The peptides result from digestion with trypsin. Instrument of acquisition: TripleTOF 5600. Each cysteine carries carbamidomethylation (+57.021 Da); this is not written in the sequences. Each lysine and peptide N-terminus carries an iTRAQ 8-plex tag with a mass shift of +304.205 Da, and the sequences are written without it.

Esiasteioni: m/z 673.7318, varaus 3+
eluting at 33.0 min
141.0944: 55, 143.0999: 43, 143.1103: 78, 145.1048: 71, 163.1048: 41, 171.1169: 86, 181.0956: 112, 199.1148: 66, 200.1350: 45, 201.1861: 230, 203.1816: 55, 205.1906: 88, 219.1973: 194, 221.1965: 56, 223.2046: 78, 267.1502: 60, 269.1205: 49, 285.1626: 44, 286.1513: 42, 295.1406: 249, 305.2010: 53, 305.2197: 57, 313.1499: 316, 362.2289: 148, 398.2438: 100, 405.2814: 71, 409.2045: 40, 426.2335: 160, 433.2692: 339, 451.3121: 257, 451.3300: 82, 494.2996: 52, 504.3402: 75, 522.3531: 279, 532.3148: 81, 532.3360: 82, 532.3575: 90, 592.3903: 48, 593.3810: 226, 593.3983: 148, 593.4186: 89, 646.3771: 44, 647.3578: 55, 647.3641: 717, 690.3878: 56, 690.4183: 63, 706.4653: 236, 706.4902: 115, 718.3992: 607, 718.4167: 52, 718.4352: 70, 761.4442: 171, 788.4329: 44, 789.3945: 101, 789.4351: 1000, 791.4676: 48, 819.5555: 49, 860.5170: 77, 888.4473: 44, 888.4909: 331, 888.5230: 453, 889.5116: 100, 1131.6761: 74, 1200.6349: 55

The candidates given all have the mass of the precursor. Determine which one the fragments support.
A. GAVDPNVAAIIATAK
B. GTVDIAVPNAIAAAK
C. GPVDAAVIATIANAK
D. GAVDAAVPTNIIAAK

D, peptide GAVDAAVPTNIIAAK.

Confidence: 99%
Peak assignments: 789.44 (b6); 647.36 (b4); 718.40 (b5); 433.27 (b2); 888.49 (b7); 313.15 (int. PTN); 522.35 (y2); 451.31 (y1); 295.14 (int. PTN-H2O); 706.47 (y4); 761.44 (a6); 426.23 (int. PTNI); 362.23 (b1); 593.40 (y3); 532.34 (b3); 504.34 (a3); 1200.63 (b10); 819.56 (y5)